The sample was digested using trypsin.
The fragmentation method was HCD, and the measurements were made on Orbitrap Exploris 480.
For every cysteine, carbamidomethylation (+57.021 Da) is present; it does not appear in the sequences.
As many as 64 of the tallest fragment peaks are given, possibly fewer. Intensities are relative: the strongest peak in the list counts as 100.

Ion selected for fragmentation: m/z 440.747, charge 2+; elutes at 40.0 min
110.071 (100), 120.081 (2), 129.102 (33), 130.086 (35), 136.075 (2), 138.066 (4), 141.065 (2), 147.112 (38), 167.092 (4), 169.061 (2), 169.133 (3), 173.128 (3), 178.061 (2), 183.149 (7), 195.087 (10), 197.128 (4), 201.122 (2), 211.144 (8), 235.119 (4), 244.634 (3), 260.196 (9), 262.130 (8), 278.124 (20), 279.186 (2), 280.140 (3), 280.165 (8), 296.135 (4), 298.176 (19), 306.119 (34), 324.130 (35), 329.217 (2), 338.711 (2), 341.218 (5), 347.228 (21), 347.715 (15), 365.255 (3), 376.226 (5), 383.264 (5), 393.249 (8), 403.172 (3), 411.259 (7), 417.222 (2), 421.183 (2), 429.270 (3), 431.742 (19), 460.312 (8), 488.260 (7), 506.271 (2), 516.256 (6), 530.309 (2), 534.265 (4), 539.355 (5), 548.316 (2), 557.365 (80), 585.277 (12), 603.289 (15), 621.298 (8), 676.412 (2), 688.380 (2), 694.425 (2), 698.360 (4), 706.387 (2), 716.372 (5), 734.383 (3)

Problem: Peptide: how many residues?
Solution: Number of residues: 8.

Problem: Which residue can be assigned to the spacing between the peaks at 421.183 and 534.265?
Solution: The separation is 113.082, consistent with leucine or isoleucine (L/I) at residue mass 113.084.

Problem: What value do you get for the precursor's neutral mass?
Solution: Multiplying (m/z − 1.00728) by 2 gives a neutral mass of 879.479 Da.

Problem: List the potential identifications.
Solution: EGHPLSLK 99%

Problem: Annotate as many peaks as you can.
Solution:
- 110.071: immonium H
- 129.102: y1-18
- 130.086: y1-17
- 147.112: y1
- 167.092: internal-GH-28
- 169.061: b2-18
- 173.128: internal-LS-28
- 183.149: internal-PL-28
- 195.087: internal-GH
- 201.122: internal-LS
- 211.144: internal-PL
- 235.119: internal-HP
- 260.196: y2
- 279.186: y5(2+)
- 280.165: internal-PLS-18
- 296.135: a3
- 298.176: internal-PLS
- 306.119: b3-18
- 324.130: b3
- 329.217: y3-18
- 338.711: y6-18(2+)
- 347.228: y3
- 347.715: y6(2+)
- 376.226: y7(2+)
- 403.172: b4-18
- 411.259: internal-PLSL
- 421.183: b4
- 431.742: p-18(2+)
- 460.312: y4
- 506.271: a5
- 516.256: b5-18
- 534.265: b5
- 539.355: y5-18
- 557.365: y5
- 603.289: b6-18
- 621.298: b6
- 676.412: y6-18
- 694.425: y6
- 706.387: a7
- 716.372: b7-18
- 734.383: b7

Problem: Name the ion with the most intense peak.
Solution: m/z: 110.071 | Ion: immonium H | Description: the immonium ion of histidine

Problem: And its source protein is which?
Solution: Trypsin inhibitor A (KTI3, P01070, Glycine max), residues 93 to 100 (not unique: other genes encoding it, 8).